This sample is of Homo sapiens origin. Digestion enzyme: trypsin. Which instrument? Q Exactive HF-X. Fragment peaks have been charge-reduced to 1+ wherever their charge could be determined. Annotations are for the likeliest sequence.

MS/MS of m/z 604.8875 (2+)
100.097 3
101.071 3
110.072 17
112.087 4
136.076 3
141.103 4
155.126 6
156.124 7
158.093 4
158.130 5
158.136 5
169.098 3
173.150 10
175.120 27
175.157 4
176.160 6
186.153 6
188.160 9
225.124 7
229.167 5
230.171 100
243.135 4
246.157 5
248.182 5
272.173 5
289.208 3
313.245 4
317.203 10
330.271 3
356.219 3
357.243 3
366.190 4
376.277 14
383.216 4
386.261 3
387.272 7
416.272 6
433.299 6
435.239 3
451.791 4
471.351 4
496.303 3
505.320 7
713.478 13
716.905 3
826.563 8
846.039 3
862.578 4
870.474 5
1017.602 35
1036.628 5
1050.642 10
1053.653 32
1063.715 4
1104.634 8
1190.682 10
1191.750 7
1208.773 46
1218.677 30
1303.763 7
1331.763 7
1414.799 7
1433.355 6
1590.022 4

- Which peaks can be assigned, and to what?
  175.12 -> y1, 246.16 -> y2, 383.22 -> y3, 496.30 -> y4, 243.14 -> b2, 356.22 -> b3, 713.48 -> b4, 357.24 -> b4 2+, 826.56 -> b5, 158.09 -> y1-NH3, 366.19 -> y3-NH3, 225.12 -> b2-H2O, 1208.77 -> parent, 110.07 -> immonium H, 112.09 -> immonium R-NH3, 230.17 -> intact tag

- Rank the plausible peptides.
  (ac)-SILK(tmt)IHAR, 0.99

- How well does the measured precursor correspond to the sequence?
  The error is +0.1 ppm, given a calculated m/z of 604.8875.

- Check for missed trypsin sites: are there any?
  Count: 1. Location: after K4.

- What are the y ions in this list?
  y1, y2, y3 and y4.

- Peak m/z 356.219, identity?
  The peak at m/z 356.219 comes from b3, that is, the first 3 residues (SIL), charge 1+.